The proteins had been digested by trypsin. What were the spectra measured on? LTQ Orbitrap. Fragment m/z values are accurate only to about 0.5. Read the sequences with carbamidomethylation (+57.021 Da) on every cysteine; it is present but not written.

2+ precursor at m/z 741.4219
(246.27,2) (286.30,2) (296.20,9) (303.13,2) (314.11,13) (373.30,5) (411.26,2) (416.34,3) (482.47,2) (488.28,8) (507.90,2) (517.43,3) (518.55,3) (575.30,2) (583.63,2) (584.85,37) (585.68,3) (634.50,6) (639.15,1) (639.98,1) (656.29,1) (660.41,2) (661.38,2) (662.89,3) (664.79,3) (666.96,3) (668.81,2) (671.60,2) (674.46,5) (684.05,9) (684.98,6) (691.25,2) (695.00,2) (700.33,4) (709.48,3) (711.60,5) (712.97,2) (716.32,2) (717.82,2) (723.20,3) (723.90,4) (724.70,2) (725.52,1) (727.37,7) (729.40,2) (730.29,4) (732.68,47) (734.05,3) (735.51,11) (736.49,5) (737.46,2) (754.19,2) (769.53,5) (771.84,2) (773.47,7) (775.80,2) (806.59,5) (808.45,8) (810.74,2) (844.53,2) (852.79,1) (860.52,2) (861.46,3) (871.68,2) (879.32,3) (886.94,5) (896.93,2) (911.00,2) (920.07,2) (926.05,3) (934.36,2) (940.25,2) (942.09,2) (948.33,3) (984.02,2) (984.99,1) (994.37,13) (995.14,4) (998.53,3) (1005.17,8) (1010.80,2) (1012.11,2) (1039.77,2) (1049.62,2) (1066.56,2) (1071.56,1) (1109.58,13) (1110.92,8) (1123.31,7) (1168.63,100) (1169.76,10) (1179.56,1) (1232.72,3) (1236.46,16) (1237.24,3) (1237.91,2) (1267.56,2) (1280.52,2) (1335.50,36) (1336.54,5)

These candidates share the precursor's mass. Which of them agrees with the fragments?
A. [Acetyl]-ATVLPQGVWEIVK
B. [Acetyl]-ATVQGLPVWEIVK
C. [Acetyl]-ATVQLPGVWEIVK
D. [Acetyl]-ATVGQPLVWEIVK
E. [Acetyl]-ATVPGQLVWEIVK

Answer: E

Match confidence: 99%
Fragment assignments:
246.27: y2
488.28: y4
674.46: y5
773.47: y6
1168.63: y10
584.85: y10++
1267.56: y11
314.11: b3
709.48: b7
808.45: b8
994.37: b9
1236.46: b11
1335.50: b12
296.20: b3-H2O
732.68: parent-H2O++
1169.76: y10 isotope
1336.54: b12 isotope